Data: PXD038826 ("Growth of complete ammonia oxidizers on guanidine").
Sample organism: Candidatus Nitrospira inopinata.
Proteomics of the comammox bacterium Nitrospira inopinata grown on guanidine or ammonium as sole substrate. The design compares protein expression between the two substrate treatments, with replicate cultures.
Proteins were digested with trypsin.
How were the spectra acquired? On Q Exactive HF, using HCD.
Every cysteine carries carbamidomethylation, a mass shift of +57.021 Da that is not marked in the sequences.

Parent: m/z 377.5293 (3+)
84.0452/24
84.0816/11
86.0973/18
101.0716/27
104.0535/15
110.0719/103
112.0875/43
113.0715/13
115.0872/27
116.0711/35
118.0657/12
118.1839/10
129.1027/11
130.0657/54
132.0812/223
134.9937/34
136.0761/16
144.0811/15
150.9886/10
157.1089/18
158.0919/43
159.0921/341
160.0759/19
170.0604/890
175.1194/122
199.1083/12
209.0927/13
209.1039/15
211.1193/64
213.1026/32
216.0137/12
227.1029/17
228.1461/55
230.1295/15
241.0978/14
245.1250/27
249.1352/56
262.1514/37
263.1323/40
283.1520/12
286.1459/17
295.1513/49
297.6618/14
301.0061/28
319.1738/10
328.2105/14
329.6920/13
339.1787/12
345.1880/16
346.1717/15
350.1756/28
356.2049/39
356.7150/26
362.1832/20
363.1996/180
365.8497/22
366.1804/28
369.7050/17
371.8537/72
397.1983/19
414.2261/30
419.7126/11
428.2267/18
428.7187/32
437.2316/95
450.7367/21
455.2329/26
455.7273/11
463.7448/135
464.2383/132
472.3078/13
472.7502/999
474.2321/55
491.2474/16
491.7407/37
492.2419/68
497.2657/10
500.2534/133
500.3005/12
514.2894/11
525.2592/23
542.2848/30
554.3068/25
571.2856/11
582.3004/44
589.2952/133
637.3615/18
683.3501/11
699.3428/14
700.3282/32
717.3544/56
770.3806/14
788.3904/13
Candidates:
1) WARQPETSR - 0.99
Molecular formula: C48H75N17O15
Precursor error: +2.8 ppm
Intensity explained: 57%
Bonds covered: 8 of 8
Source protein: Plastocyanin-like domain-containing protein (NITINOP_0723, A0A0S4KVS0)
Neutral mass: 1129.566 Da
Annotated peaks:
y8^2+: 472.7502
imm(W): 159.0921
y3: 363.1996
y8-H2O^2+: 463.7448
y5: 589.2952
y8-NH3^2+: 464.2383
y1: 175.1194
y7^2+: 437.2316
parent-NH3^3+: 371.8537
y4: 492.2419
y6: 717.3544
y4-H2O: 474.2321
internal AR: 228.1461
y5^2+: 295.1513
imm(R-NH3): 112.0875
y1-NH3: 158.0919
b4-NH3^2+: 263.1323
internal ARQ: 356.2049
y2: 262.1514
y7-NH3^2+: 428.7187
y6-NH3: 700.3282
b3: 414.2261
b4: 542.2848
y6-H2O^2+: 350.1756
y2-NH3: 245.1250
imm(Q): 101.0716
imm(E-H2O): 84.0452
b4-NH3: 525.2592
b3-NH3: 397.1983
y7-H2O^2+: 428.2267
y1-H2O: 157.1089
y5-H2O^2+: 286.1459
internal PE: 227.1029
y3-H2O: 345.1880
y3-NH3: 346.1717
a2: 230.1295
y6-H2O: 699.3428
internal PE-H2O: 209.0927
internal PE-CO: 199.1083
y5-H2O: 571.2856
a4: 514.2894